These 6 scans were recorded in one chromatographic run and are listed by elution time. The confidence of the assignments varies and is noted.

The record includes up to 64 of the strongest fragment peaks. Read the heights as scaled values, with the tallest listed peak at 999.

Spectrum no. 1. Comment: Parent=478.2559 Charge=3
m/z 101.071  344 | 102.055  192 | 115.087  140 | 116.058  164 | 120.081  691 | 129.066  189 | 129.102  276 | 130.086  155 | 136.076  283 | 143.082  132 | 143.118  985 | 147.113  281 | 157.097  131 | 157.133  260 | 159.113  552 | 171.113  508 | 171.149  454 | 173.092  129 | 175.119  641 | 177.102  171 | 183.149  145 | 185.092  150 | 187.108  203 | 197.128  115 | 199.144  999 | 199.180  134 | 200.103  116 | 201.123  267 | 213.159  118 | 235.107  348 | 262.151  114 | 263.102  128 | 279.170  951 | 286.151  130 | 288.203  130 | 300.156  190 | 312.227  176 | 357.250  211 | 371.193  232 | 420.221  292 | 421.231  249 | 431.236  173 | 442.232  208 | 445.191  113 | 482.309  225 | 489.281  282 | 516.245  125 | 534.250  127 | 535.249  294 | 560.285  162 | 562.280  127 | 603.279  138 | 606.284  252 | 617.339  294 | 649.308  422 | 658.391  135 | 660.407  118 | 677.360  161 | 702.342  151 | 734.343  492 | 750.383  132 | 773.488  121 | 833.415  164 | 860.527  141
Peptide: NPYEVVIGAGGLSR selected as M+1
Posterior probability: 55%
Peaks accounted for:
m/z 101.071  344 (?) | 102.055  192 (immonium E) | 115.087  140 (?) | 116.058  164 (?) | 120.081  691 (?) | 129.066  189 (?) | 129.102  276 (?) | 130.086  155 (?) | 136.076  283 (immonium Y) | 143.082  132 (?) | 143.118  985 (?) | 147.113  281 (?) | 157.097  131 (?) | 157.133  260 (?) | 159.113  552 (?) | 171.113  508 (?) | 171.149  454 (?) | 173.092  129 (?) | 175.119  641 (y1+) | 177.102  171 (?) | 183.149  145 (?) | 185.092  150 (?) | 187.108  203 (?) | 197.128  115 (?) | 199.144  999 (?) | 199.180  134 (?) | 200.103  116 (?) | 201.123  267 (?) | 213.159  118 (?) | 235.107  348 (?) | 262.151  114 (y2+) | 263.102  128 (?) | 279.170  951 (?) | 286.151  130 (?) | 288.203  130 (?) | 300.156  190 (?) | 312.227  176 (?) | 357.250  211 (?) | 371.193  232 (?) | 420.221  292 (?) | 421.231  249 (?) | 431.236  173 (?) | 442.232  208 (?) | 445.191  113 (?) | 482.309  225 (?) | 489.281  282 (y5+) | 516.245  125 (?) | 534.250  127 (?) | 535.249  294 (?) | 560.285  162 (?) | 562.280  127 (?) | 603.279  138 (b5+) | 606.284  252 (?) | 617.339  294 (y7+) | 649.308  422 (?) | 658.391  135 (?) | 660.407  118 (?) | 677.360  161 (?) | 702.342  151 (b6+) | 734.343  492 (?) | 750.383  132 (?) | 773.488  121 (?) | 833.415  164 (?) | 860.527  141 (?)

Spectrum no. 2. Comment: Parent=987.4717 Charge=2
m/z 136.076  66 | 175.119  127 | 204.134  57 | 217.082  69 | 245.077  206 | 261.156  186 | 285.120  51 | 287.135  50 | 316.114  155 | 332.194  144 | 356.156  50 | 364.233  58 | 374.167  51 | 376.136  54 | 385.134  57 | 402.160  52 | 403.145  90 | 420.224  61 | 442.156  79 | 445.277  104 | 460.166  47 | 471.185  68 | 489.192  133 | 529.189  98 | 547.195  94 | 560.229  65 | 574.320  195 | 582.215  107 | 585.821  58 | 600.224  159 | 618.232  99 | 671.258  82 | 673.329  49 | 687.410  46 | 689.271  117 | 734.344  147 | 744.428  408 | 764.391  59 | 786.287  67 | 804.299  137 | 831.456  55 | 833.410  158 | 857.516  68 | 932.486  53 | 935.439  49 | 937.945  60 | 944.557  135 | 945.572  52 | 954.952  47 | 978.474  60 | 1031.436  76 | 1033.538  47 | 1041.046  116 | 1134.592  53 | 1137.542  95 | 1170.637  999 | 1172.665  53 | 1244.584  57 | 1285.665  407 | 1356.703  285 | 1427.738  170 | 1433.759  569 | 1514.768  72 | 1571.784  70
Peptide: no reliable match

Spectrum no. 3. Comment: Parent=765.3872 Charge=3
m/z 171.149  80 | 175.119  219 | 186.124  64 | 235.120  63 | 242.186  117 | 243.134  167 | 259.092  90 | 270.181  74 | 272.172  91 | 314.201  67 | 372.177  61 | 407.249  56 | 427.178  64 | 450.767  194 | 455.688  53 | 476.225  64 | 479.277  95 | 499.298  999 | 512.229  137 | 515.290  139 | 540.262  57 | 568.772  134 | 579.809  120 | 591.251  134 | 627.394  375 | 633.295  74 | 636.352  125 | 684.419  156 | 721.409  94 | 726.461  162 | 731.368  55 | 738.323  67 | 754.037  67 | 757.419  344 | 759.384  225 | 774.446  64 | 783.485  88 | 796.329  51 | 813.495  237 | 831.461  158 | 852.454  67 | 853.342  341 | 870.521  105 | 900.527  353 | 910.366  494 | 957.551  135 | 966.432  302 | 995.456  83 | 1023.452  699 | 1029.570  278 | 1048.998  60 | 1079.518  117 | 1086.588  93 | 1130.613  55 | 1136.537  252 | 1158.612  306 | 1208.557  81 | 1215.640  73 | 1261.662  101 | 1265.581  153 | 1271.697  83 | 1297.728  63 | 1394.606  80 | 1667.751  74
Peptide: (cam)-RFDDFDGLLEESSVKPVQR
Posterior probability: 45%
Lower-ranked matches: RFD(cam)DFDGLLEESSVKPVQR (30%)
Same sequence; the site is what is uncertain.
Peaks accounted for (top candidate):
m/z 171.149  80 (?) | 175.119  219 (y1+) | 186.124  64 (?) | 235.120  63 (?) | 242.186  117 (?) | 243.134  167 (LE internal) | 259.092  90 (EE internal) | 270.181  74 (?) | 272.172  91 (?) | 314.201  67 (y5++) | 372.177  61 (LEE internal) | 407.249  56 (y7++) | 427.178  64 (b6++) | 450.767  194 (y8++) | 455.688  53 (b7++) | 476.225  64 (b3+) | 479.277  95 (?) | 499.298  999 (y4+) | 512.229  137 (b8++) | 515.290  139 (y9++) | 540.262  57 (?) | 568.772  134 (b9++) | 579.809  120 (y10++) | 591.251  134 (b4+) | 627.394  375 (y5+) | 633.295  74 (b10++) | 636.352  125 (y11++) | 684.419  156 (?) | 721.409  94 (y13++) | 726.461  162 (y6+) | 731.368  55 (?) | 738.323  67 (b5+) | 754.037  67 (?) | 757.419  344 (?) | 759.384  225 (precursor-H2O+++) | 774.446  64 (?) | 783.485  88 (?) | 796.329  51 (?) | 813.495  237 (y7+) | 831.461  158 (?) | 852.454  67 (y15++) | 853.342  341 (b6+) | 870.521  105 (?) | 900.527  353 (y8+) | 910.366  494 (b7+) | 957.551  135 (?) | 966.432  302 (?) | 995.456  83 (a8+) | 1023.452  699 (b8+) | 1029.570  278 (y9+) | 1048.998  60 (?) | 1079.518  117 (?) | 1086.588  93 (?) | 1130.613  55 (?) | 1136.537  252 (b9+) | 1158.612  306 (y10+) | 1208.557  81 (?) | 1215.640  73 (?) | 1261.662  101 (?) | 1265.581  153 (b10+) | 1271.697  83 (y11+) | 1297.728  63 (?) | 1394.606  80 (?) | 1667.751  74 (b14+)

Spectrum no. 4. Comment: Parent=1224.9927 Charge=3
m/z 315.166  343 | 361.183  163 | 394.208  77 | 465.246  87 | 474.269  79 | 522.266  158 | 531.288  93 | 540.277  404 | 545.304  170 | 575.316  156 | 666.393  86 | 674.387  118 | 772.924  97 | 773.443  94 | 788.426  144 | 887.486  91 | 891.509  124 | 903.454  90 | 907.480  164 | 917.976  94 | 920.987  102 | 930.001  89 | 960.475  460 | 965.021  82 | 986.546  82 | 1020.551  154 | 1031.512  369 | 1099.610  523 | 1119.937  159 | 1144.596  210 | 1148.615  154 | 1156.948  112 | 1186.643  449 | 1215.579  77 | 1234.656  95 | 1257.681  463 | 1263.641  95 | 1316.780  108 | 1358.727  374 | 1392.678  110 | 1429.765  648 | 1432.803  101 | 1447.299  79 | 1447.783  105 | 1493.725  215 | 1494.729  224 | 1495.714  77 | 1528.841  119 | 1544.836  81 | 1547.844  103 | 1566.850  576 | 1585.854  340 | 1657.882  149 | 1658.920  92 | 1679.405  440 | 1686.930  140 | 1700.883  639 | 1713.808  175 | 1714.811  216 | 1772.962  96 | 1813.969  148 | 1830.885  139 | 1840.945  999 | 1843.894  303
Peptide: SVQPGAPAAGAGLKPGDVITAIN(deam)GVATASPTQVVATVER selected as M+1
Posterior probability: 90%
Intensity explained: 52% | Stretches of unproven order: S1-Q3, P4-A6, P7-I19, T20-A21, P30-V33, A35-R39
Peaks accounted for:
m/z 315.166  343 (b3+) | 361.183  163 (?) | 394.208  77 (b4-H2O+) | 465.246  87 (PGAPAA internal) | 474.269  79 (?) | 522.266  158 (b6-H2O+) | 531.288  93 (?) | 540.277  404 (b6+) | 545.304  170 (?) | 575.316  156 (y5+) | 666.393  86 (?) | 674.387  118 (y6+) | 772.924  97 (?) | 773.443  94 (?) | 788.426  144 (?) | 887.486  91 (?) | 891.509  124 (?) | 903.454  90 (?) | 907.480  164 (?) | 917.976  94 (?) | 920.987  102 (?) | 930.001  89 (b21++) | 960.475  460 (?) | 965.021  82 (?) | 986.546  82 (b22++) | 1020.551  154 (?) | 1031.512  369 (?) | 1099.610  523 (y10+) | 1119.937  159 (y36+++) | 1144.596  210 (?) | 1148.615  154 (b26-H2O++) | 1156.948  112 (?) | 1186.643  449 (y11+) | 1215.579  77 (?) | 1234.656  95 (b28-H2O++) | 1257.681  463 (y12+) | 1263.641  95 (?) | 1316.780  108 (?) | 1358.727  374 (y13+) | 1392.678  110 (?) | 1429.765  648 (y14+) | 1432.803  101 (?) | 1447.299  79 (?) | 1447.783  105 (?) | 1493.725  215 (?) | 1494.729  224 (?) | 1495.714  77 (?) | 1528.841  119 (y15+) | 1544.836  81 (?) | 1547.844  103 (?) | 1566.850  576 (y33++) | 1585.854  340 (y16+) | 1657.882  149 (?) | 1658.920  92 (a19+) | 1679.405  440 (y36++) | 1686.930  140 (b19+) | 1700.883  639 (y17+) | 1713.808  175 (?) | 1714.811  216 (?) | 1772.962  96 (?) | 1813.969  148 (y18+) | 1830.885  139 (?) | 1840.945  999 (?) | 1843.894  303 (?)

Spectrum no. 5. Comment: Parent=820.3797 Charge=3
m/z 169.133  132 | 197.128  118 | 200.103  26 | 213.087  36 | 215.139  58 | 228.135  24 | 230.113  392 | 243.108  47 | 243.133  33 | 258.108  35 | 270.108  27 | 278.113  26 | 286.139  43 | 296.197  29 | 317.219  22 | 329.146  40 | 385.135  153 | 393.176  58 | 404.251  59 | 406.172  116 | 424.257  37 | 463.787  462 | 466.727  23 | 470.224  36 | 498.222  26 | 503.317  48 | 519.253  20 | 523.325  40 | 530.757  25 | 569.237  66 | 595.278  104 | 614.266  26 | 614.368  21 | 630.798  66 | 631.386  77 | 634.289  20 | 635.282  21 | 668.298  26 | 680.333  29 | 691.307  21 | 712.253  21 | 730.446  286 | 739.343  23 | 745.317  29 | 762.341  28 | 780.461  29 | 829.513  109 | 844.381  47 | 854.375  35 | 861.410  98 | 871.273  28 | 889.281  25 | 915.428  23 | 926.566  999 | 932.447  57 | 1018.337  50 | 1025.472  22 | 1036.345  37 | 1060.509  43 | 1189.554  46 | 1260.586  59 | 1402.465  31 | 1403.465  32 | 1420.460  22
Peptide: ELLDSYDFPGDDIPVVQVSGLK with an iron(III) ion in place of three protons (+52.911 Da); the site is not settled
Posterior probability: 90%
Peaks accounted for:
m/z 169.133  132 (PV-CO internal) | 197.128  118 (PV internal) | 200.103  26 (?) | 213.087  36 (?) | 215.139  58 (a2+) | 228.135  24 (VQ internal) | 230.113  392 (?) | 243.108  47 (?) | 243.133  33 (b2+) | 258.108  35 (?) | 270.108  27 (PGD internal) | 278.113  26 (?) | 286.139  43 (?) | 296.197  29 (PVV internal) | 317.219  22 (y3+) | 329.146  40 (?) | 385.135  153 (PGDD internal) | 393.176  58 (?) | 404.251  59 (y4+) | 406.172  116 (?) | 424.257  37 (PVVQ internal) | 463.787  462 (y9++) | 466.727  23 (?) | 470.224  36 (?) | 498.222  26 (PGDDI internal) | 503.317  48 (y5+) | 519.253  20 (?) | 523.325  40 (PVVQV internal) | 530.757  25 (?) | 569.237  66 (?) | 595.278  104 (?) | 614.266  26 (?) | 614.368  21 (?) | 630.798  66 (?) | 631.386  77 (?) | 634.289  20 (?) | 635.282  21 (?) | 668.298  26 (?) | 680.333  29 (?) | 691.307  21 (?) | 712.253  21 (?) | 730.446  286 (y7+) | 739.343  23 (?) | 745.317  29 (?) | 762.341  28 (?) | 780.461  29 (?) | 829.513  109 (y8+) | 844.381  47 (?) | 854.375  35 (?) | 861.410  98 (?) | 871.273  28 (b7-H2O+) | 889.281  25 (b7+) | 915.428  23 (?) | 926.566  999 (y9+) | 932.447  57 (?) | 1018.337  50 (b8-H2O+) | 1025.472  22 (?) | 1036.345  37 (b8+) | 1060.509  43 (?) | 1189.554  46 (?) | 1260.586  59 (?) | 1402.465  31 (b12-H2O+) | 1403.465  32 (b12-H2O+ iso1) | 1420.460  22 (b12+)

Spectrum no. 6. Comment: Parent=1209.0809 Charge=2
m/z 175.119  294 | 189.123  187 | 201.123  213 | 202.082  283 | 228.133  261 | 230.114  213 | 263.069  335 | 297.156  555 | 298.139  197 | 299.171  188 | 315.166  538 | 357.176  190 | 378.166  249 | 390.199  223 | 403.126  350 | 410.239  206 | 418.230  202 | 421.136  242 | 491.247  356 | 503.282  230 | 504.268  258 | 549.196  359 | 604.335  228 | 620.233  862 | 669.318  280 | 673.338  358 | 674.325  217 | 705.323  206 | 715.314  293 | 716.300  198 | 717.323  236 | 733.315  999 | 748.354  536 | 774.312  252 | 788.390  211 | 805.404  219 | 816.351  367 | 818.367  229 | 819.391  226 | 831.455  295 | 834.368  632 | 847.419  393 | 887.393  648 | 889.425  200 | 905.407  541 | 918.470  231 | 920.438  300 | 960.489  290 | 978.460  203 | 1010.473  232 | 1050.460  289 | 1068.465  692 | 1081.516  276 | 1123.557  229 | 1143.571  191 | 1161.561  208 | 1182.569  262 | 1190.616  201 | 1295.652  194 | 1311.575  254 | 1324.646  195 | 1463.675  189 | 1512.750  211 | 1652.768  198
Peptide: DM(ox)SAQALTAYNT(fo)LLDYVINSLG
Posterior probability: 80%
Peaks accounted for:
m/z 175.119  294 (?) | 189.123  187 (y2+) | 201.123  213 (SL internal) | 202.082  283 (NS internal) | 228.133  261 (IN internal) | 230.114  213 (?) | 263.069  335 (b2+) | 297.156  555 (INS-H2O internal) | 298.139  197 (?) | 299.171  188 (?) | 315.166  538 (INS internal) | 357.176  190 (NT(fo)L internal) | 378.166  249 (DYV internal) | 390.199  223 (y4+) | 403.126  350 (b4-H2O+) | 410.239  206 (?) | 418.230  202 (?) | 421.136  242 (b4+) | 491.247  356 (LDYV internal) | 503.282  230 (y5+) | 504.268  258 (?) | 549.196  359 (b5+) | 604.335  228 (?) | 620.233  862 (b6+) | 669.318  280 (b7-CH4SO+) | 673.338  358 (?) | 674.325  217 (?) | 705.323  206 (a7+) | 715.314  293 (b7-H2O+) | 716.300  198 (b7-NH3+) | 717.323  236 (?) | 733.315  999 (b7+) | 748.354  536 (?) | 774.312  252 (?) | 788.390  211 (?) | 805.404  219 (?) | 816.351  367 (b8-H2O+) | 818.367  229 (?) | 819.391  226 (?) | 831.455  295 (?) | 834.368  632 (b8+) | 847.419  393 (?) | 887.393  648 (b9-H2O+) | 889.425  200 (?) | 905.407  541 (b9+) | 918.470  231 (?) | 920.438  300 (?) | 960.489  290 (?) | 978.460  203 (?) | 1010.473  232 (?) | 1050.460  289 (b10-H2O+) | 1068.465  692 (b10+) | 1081.516  276 (?) | 1123.557  229 (?) | 1143.571  191 (?) | 1161.561  208 (?) | 1182.569  262 (?) | 1190.616  201 (?) | 1295.652  194 (?) | 1311.575  254 (b12+) | 1324.646  195 (?) | 1463.675  189 (?) | 1512.750  211 (y13+) | 1652.768  198 (b15+)

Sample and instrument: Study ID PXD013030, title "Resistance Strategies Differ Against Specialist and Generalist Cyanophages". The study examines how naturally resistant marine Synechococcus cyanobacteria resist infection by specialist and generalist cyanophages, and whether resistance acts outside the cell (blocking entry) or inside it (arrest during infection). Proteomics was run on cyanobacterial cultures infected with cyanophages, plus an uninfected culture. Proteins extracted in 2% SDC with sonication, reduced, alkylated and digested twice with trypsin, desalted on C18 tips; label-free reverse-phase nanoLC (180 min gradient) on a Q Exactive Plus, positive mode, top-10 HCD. Experimental condition: organism: Synechococcus; treatment: cyanophage infection. The enzyme used for digestion was trypsin. Fragment ions were generated by HCD.